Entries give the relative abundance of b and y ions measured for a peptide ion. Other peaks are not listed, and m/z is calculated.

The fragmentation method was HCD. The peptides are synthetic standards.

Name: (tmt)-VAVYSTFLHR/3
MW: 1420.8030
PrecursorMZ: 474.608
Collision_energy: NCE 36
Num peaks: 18
156.593 20 y2(2+)
175.119 290 y1
213.135 30 y3(2+)
286.669 40 y4(2+)
312.178 220 y2
329.239 130 b1
337.193 40 y5(2+)
380.709 20 y6(2+)
400.276 669 b2
425.262 310 y3
499.344 999 b3
572.330 340 y4
662.407 230 b4
673.378 230 y5
749.440 70 b5
760.410 260 y6
850.487 30 b6
923.473 50 y7

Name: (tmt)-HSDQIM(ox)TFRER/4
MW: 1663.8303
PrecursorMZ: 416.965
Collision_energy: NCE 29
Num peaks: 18
175.119 88 y1
184.118 353 b1(2+)
227.634 176 b2(2+)
285.148 999 b3(2+)
304.169 59 y4(2+)
349.177 382 b4(2+)
354.693 88 y5(2+)
367.229 529 b1
405.719 59 b5(2+)
428.211 382 y6(2+)
433.543 29 y10(3+)
454.261 59 b2
484.753 323 y7(2+)
548.782 353 y8(2+)
569.288 118 b3
606.296 118 y9(2+)
649.812 59 y10(2+)
697.347 59 b4

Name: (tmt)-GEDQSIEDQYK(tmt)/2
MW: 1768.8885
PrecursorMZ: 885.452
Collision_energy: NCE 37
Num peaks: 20
287.192 110 b1
376.276 440 y1
416.234 210 b2
531.261 999 b3
539.339 260 y2
659.320 240 b4
667.398 529 y3
746.352 330 b5
782.425 190 y4
859.436 150 b6
911.467 160 y5
988.478 150 b7
1024.551 70 y6
1103.505 440 b8
1111.583 90 y7
1231.564 120 b9
1239.642 90 y8
1354.669 40 y9
1394.627 50 b10
1483.711 10 y10

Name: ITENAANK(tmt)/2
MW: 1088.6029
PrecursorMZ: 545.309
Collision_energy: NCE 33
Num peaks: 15
215.139 220 b2
344.182 20 b3
373.722 40 y5(2+)
376.276 350 y1
438.243 20 y6(2+)
458.225 60 b4
488.767 60 y7(2+)
490.319 779 y2
529.262 110 b5
561.356 999 y3
600.299 30 b6
632.393 390 y4
746.436 370 y5
875.478 190 y6
976.526 30 y7

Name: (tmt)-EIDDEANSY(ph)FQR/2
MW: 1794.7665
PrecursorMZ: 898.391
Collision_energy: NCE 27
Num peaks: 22
175.119 400 y1
303.178 80 y2
359.213 500 b1
450.246 100 y3
472.297 280 b2
587.324 999 b3
693.276 50 y4
702.351 869 b4
780.308 120 y5
831.393 310 b5
894.351 120 y6
902.430 170 b6
965.388 240 y7
1016.473 160 b7
1094.430 420 y8
1103.505 60 b8
1209.457 460 y9
1324.484 160 y10
1346.535 60 b9
1437.568 130 y11
1493.604 40 b10
1621.662 90 b11

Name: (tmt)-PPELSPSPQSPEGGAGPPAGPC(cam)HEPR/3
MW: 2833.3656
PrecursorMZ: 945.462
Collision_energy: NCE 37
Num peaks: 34
175.119 130 y1
272.172 759 y2
327.223 50 b1
398.182 30 y6(2+)
401.214 90 y3
426.693 90 y7(2+)
510.738 230 y9(2+)
538.273 110 y4
553.318 350 b3
559.264 569 y10(2+)
587.775 130 y11(2+)
623.293 40 y12(2+)
666.402 490 b4
680.315 70 y14(2+)
744.836 30 y15(2+)
753.434 999 b5
793.362 200 y16(2+)
795.357 180 y6
836.878 60 y17(2+)
850.487 40 b6
852.378 310 y7
923.415 150 y8
937.519 999 b7
949.434 60 y19(2+)
1020.468 490 y9
1117.521 390 y10
1162.631 230 b9
1174.542 390 y11
1245.579 80 y12
1249.663 230 b10
1302.601 90 y13
1359.622 170 y14
1488.665 50 y15
1585.718 180 y16

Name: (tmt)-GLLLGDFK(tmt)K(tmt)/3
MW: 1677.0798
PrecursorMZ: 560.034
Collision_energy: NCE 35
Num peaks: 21
287.192 90 b1
367.270 30 y2(2+)
376.276 120 y1
400.276 180 b2
440.805 999 y3(2+)
498.318 40 y4(2+)
513.360 210 b3
526.829 140 y5(2+)
583.371 150 y6(2+)
626.444 120 b4
639.913 180 y7(2+)
651.913 70 b8(2+)
683.465 50 b5
696.455 70 y8(2+)
733.534 30 y2
798.492 500 b6
880.602 30 y3
945.561 20 b7
995.629 20 y4
1052.651 90 y5
1165.734 50 y6

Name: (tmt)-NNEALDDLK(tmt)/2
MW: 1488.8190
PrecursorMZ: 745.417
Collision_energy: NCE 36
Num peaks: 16
344.213 250 b1
376.276 370 y1
458.256 180 b2
489.360 999 y2
587.299 460 b3
604.387 549 y3
658.336 380 b4
719.414 250 y4
771.420 230 b5
832.498 200 y5
886.447 509 b6
903.535 270 y6
1001.474 869 b7
1032.578 100 y7
1114.558 150 b8
1146.620 140 y8

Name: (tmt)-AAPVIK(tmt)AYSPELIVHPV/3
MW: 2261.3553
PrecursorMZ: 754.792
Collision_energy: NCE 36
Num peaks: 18
215.139 839 y2
301.207 110 b1
352.198 180 y3
372.244 220 b2
451.266 20 y4
519.857 140 b6(2+)
555.376 160 b7(2+)
568.366 50 b4
636.908 260 b8(2+)
680.424 450 b9(2+)
793.471 719 b11(2+)
850.013 999 b12(2+)
906.555 709 b13(2+)
946.066 20 y15(2+)
956.090 360 b14(2+)
1024.619 20 b15(2+)
1109.745 10 b7
1359.840 20 b9

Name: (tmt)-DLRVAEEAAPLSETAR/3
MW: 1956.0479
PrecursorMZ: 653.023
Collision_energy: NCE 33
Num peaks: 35
175.119 480 y1
246.156 50 y2
307.695 250 b3(2+)
345.197 839 b1
347.204 370 y3
357.229 50 b4(2+)
387.211 480 y7(2+)
392.748 100 b5(2+)
422.730 60 y8(2+)
457.269 350 b6(2+)
458.281 60 b2
476.246 40 y4
521.790 659 b7(2+)
557.309 539 b8(2+)
563.278 250 y5
592.827 999 b9(2+)
641.354 170 b10(2+)
676.362 120 y6
697.896 210 b11(2+)
741.412 100 b12(2+)
750.394 10 y14(2+)
773.415 500 y7
805.933 160 b13(2+)
806.936 689 y15(2+)
844.452 110 y8
856.457 60 b14(2+)
891.975 50 b15(2+)
913.530 10 b6
915.489 140 y9
1042.573 20 b7
1044.532 70 y10
1113.610 20 b8
1173.575 20 y11
1184.647 50 b9
1244.612 10 y12

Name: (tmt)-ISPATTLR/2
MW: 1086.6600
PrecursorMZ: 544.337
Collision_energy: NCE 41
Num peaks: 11
175.119 999 y1
288.203 60 y2
343.254 280 b1
389.251 50 y3
430.286 310 b2
490.298 40 y4
561.336 40 y5
598.376 240 b4
658.388 150 y6
699.424 190 b5
745.420 300 y7

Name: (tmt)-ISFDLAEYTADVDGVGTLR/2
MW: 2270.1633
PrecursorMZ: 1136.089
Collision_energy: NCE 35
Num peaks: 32
175.119 137 y1
288.203 25 y2
343.254 287 b1
389.251 12 y3
430.286 150 b2
446.272 37 y4
545.341 12 y5
577.355 62 b3
602.362 999 y6
692.382 612 b4
717.389 50 y7
805.466 200 b5
816.457 387 y8
876.503 200 b6
931.484 50 y9
1002.521 50 y10
1005.545 275 b7
1103.569 87 y11
1168.609 112 b8
1266.632 150 y12
1269.656 50 b9
1340.694 25 b10
1395.675 100 y13
1455.720 137 b11
1466.712 137 y14
1554.789 25 b12
1579.796 237 y15
1669.816 125 b13
1694.823 62 y16
1726.837 25 b14
1841.892 37 y17
1928.924 150 y18

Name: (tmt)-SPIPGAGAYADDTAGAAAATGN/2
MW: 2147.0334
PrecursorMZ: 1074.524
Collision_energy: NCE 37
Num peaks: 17
133.061 70 y1
190.082 70 y2
291.130 80 y3
317.202 150 b1
362.167 30 y4
414.255 30 b2
433.204 20 y5
527.339 999 b3
624.392 10 b4
681.413 60 b5
752.450 120 b6
809.472 80 b7
880.509 280 b8
1043.572 120 b9
1114.609 70 b10
1229.636 50 b11
1344.663 40 b12

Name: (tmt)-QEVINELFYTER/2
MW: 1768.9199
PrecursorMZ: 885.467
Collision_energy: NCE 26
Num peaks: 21
175.119 999 y1
358.229 779 b1
405.209 120 y3
487.271 949 b2
568.273 140 y4
586.340 849 b3
699.424 549 b4
715.341 240 y5
813.467 140 b5
828.425 789 y6
942.509 809 b6
957.468 90 y7
1055.593 470 b7
1071.510 490 y8
1184.595 699 y9
1202.662 579 b8
1283.663 779 y10
1365.725 300 b9
1412.706 839 y11
1466.773 90 b10
1595.815 480 b11